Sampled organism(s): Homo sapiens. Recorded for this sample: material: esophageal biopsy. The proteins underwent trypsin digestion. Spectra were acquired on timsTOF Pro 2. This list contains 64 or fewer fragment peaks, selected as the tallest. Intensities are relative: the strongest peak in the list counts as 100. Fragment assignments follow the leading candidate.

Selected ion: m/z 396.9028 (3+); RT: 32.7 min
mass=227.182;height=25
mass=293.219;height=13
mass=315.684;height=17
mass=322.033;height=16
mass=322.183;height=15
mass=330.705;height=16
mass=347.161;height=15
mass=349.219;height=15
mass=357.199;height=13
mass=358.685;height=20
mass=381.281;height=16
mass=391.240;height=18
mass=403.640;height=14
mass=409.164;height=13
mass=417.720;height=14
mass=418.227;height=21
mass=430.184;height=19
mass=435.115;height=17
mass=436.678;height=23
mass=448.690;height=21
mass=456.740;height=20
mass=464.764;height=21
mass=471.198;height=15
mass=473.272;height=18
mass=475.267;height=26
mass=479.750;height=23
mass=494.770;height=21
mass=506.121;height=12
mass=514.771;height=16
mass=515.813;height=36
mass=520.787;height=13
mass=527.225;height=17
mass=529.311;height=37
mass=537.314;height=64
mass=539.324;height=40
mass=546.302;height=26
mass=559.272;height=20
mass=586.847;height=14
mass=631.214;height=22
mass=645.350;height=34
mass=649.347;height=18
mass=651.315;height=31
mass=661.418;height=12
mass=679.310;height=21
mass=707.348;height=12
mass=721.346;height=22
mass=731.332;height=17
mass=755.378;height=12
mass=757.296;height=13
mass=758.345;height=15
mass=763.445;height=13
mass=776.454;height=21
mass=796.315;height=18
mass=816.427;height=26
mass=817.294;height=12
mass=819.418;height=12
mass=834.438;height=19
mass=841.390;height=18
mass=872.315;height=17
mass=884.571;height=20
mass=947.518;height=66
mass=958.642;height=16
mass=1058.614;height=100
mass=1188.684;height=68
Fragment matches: none
Proposed peptide: unknown
Measured neutral mass: 1187.687 Da